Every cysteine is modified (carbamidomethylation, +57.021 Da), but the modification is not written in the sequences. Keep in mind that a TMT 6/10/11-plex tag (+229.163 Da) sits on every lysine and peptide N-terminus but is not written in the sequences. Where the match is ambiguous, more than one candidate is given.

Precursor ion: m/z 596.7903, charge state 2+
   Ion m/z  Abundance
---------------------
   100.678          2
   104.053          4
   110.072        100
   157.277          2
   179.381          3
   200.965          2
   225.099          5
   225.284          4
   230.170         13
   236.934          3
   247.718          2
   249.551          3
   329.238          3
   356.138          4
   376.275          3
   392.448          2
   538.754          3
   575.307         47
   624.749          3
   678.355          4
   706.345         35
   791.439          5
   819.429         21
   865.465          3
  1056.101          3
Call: VMDMLHSM
Confidence: high
Mods: only the fixed ones | Chemical formula: C47[13C]4H86N11[15N]O14S3 | Explained intensity: 86% | Bonds covered: 4 of 7 | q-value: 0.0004 | Species: Homo sapiens | Observed mass: 1191.566 Da | Peptide ends: one end was not made by the enzyme | Order taken from the database: M2-D3, H6-M8
Annotated peaks: 104.053 (immonium M) | 110.072 (immonium H) | 225.099 (int(HS)) | 230.170 (tag ion) | 329.238 (b1) | 356.138 (y3-H2O) | 575.307 (b3) | 678.355 (a4) | 706.345 (b4) | 791.439 (a5) | 819.429 (b5)

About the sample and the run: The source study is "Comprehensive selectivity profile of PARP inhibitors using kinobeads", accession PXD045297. Sample origin: Homo sapiens. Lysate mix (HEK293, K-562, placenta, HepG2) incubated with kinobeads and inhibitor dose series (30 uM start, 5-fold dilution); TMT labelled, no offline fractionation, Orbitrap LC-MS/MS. The sample: material: lysate mix of HEK293, K-562, HepG2 cells and placenta; method: kinobeads pull-down, TMT labelled. Digestion was done with trypsin.